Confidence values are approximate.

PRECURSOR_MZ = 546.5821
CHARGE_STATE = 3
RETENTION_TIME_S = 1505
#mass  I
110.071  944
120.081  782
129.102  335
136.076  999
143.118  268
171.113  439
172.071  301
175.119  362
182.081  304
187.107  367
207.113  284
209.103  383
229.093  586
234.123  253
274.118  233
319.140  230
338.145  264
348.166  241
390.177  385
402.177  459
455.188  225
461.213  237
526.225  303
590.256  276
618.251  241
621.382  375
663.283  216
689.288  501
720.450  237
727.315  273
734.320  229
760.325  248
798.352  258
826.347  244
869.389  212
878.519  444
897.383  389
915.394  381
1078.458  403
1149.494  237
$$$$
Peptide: LGGNFAYSTHEAHAY
Est. probability: 99%
Formula: C74H100N20O23; From protein: Cuticular protein (O3P69_002010, A0AAW0V4G5); Protein positions: 183-197; Organism: Scylla paramamosain; Measured neutral mass: 1636.724 Da; Specificity: one end was not made by the enzyme; Residues whose order the peaks leave open: L1-G2, G3-F5, S8-T9, H13-A14
Annotated peaks: 182.081 (y1); 390.177 (y3); 461.213 (y4); 590.256 (y5); 727.315 (y6); 915.394 (y8); 1078.458 (y9); 1149.494 (y10); 734.320 (y13 2+); 171.113 (b2); 897.383 (y8-H2O); 143.118 (a2); 172.071 (int. GN); 209.103 (int. AH); 229.093 (int. GGN); 319.140 (int. GNF); 338.145 (int. HEA); 455.188 (int. STHE); 110.071 (imm(H)); 120.081 (imm(F)); 136.076 (imm(Y))

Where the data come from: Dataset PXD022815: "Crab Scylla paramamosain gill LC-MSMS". Organism(s): Scylla paramamosain. Proteins were proteolysed with trypsin. Which instrument and fragmentation? Orbitrap Fusion Lumos and HCD.